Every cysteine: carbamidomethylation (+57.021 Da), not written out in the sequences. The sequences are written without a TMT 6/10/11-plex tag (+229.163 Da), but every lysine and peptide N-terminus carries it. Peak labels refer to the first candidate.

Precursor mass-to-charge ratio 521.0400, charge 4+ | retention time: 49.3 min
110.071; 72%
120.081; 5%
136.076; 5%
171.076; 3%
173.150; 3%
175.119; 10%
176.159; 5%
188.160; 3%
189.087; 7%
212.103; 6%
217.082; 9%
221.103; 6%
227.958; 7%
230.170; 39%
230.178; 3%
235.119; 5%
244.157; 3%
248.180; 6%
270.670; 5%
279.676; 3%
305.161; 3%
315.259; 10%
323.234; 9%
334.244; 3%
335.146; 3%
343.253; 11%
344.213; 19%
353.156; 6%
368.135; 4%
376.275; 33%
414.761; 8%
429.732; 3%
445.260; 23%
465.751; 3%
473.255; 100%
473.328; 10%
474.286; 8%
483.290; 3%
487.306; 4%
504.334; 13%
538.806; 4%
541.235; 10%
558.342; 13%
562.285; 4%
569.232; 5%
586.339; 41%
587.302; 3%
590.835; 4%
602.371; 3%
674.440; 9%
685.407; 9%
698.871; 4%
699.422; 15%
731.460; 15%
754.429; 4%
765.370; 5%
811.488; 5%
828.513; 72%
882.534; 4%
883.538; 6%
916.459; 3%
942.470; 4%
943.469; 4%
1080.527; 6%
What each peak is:
376.275	y1
504.334	y2
674.440	y4
731.460	y5
828.513	y6
414.761	y6++
483.290	y7++
590.835	y9++
698.871	y11++
344.213	b1
473.255	b2
586.339	b3
685.407	b4
487.306	y2-NH3
244.157	y2-NH3++
811.488	y6-NH3
538.806	y8-NH3++
754.429	b5-H2O
445.260	a2
558.342	a3
189.087	internal SE-CO
212.103	internal PGG
217.082	internal SE
235.119	internal HP
335.146	internal SQH-H2O
353.156	internal SQH
110.071	immonium H
230.170	intact tag
Assignment: NEIVSESQHPGGLQK (near certain)
Formula: C84[13C]8H151N23[15N]2O29
Monoisotopic mass: 2080.1319 Da
Cleavages seen: 11 of 14
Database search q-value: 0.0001
Protein match: Titin (sls, Q9I7U4)
Residues: 986-1000
Species: Drosophila melanogaster
Observed mass: 2080.131 Da
Order not shown by the fragments: S5-E6, S7-Q8, G12-L13

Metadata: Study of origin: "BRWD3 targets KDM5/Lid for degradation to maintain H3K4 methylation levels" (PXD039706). The origin of the sample is Drosophila melanogaster. Conditions of this sample: material: embryos; time: 18-24 h after egg laying; extract: anti-HA immunoprecipitation; mixed conditions: BRWD3-HA IP and Oregon-R control IP, 3 replicates each. The protease here was trypsin. For these measurements the instrument was Orbitrap Fusion and fragmentation was done by HCD.